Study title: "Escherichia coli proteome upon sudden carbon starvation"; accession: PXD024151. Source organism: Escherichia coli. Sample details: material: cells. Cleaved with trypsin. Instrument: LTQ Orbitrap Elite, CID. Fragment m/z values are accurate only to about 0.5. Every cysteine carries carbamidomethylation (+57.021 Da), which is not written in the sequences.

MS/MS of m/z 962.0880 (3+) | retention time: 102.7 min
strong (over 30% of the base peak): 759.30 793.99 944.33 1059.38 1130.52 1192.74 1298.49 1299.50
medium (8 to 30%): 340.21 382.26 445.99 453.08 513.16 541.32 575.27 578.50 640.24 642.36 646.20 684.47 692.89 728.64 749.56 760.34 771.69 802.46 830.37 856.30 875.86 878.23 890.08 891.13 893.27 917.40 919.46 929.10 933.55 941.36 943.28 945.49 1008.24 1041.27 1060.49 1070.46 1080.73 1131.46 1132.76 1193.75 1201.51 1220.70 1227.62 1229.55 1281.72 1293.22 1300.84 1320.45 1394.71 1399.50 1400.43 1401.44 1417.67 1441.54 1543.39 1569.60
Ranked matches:
1. DALNSGSAGTEDEVTTPAADNAIAEAAER, carrying a calcium ion in place of two protons (+37.947 Da) at an undetermined site, 90%
Source protein: Modulator of FtsH protease HflC (hflC, P0ABC5); Neutral mass: 2883.242 Da
Fragment ions:
- y_4, 445.99
- y_5 +E, 575.27
- y_6 +A, 646.20
- y_7 +I, 759.30
- y_8 +A, 830.37
- y_9 +N, 944.33
- y_10 +D, 1059.38
- y_11 +A, 1130.52
- y_12 +A, 1201.51
- y_13 +P, 1298.49
- y_14 +T, 1399.50
- y_24^2, 1192.74
- y_26^2 +NS, 1293.22
- b_11, 1041.27
- b_14^2 +DEV, 692.89
- b_16^2 +TT, 793.99
- b_18^2 +PA, 878.23
- y_9 13C, 945.49
- y_10 13C, 1060.49
- y_11 13C, 1131.46
- y_14 13C, 1400.43